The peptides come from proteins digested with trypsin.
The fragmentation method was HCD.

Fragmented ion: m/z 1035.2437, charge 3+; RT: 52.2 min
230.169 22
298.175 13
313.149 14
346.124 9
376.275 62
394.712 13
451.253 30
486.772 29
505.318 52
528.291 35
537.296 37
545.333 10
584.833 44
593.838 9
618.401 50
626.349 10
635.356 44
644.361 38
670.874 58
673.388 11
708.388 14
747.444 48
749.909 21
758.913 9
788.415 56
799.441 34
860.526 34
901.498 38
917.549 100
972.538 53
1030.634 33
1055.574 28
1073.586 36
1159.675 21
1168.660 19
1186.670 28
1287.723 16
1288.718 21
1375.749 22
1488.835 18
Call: [TMT6plex]-AMLQDIATLTAGTVISEEIGLELEK[TMT6plex] (fairly high)
PTMs: a TMT 6/10/11-plex tag on the N-terminus and a TMT 6/10/11-plex tag on K25 | Elemental formula: C131[13C]8H237N29[15N]2O45S | Explained intensity: 63% | Bond coverage: 19 of 24 | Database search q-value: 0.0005 | Measured neutral mass: 3102.709 Da | Order not shown by the fragments: A1-L3, A11-V14
Fragment assignments: intact tag at 230.17 | SEE internal at 346.12 | y1 at 376.28 | y2 at 505.32 | b3 at 545.33 | y3 at 618.40 | b4 at 673.39 | y4 at 747.44 | b5 at 788.42 | y5 at 860.53 | b6 at 901.50 | y6 at 917.55 | b7 at 972.54 | y7 at 1030.63 | b8-H2O at 1055.57 | b8 at 1073.59 | y8 at 1159.68 | b9-H2O at 1168.66 | b9 at 1186.67 | b10 at 1287.72 | y9 at 1288.72 | y10 at 1375.75 | y11 at 1488.84